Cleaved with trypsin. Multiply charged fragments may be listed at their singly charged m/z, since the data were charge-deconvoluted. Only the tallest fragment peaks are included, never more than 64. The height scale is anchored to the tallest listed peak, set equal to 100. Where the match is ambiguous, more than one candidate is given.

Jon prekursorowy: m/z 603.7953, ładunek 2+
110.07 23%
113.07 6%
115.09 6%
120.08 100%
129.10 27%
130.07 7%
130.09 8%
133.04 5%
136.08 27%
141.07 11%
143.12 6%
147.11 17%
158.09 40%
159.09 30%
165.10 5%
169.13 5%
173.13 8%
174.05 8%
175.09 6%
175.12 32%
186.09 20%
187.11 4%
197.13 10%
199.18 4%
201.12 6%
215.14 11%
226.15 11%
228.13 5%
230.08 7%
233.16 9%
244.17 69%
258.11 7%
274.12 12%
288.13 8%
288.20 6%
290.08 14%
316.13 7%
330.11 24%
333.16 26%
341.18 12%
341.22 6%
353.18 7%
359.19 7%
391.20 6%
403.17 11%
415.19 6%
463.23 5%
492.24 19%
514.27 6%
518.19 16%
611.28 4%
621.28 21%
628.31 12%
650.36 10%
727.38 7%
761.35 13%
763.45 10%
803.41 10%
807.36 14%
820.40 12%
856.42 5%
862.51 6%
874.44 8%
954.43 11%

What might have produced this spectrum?
NAFIC[Carbamidomethyl]EIDPK
Confidence: 0.99
Alternatives: none

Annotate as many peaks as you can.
{"120.08": "immonium F", "244.17": "y2", "158.09": "a2", "129.10": "y1-H2O", "333.16": "b3", "186.09": "b2", "147.11": "y1", "518.19": "internal C[Carbamidomethyl]EID", "761.35": "y6", "341.18": "y3-H2O", "226.15": "y2-H2O", "403.17": "internal IC[Carbamidomethyl]E", "874.44": "y7", "130.09": "y1-NH3", "316.13": "b3-NH3", "359.19": "y3", "133.04": "immonium C(cam)", "856.42": "y7-H2O"}

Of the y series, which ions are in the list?
y1, y2, y3, y6 and y7.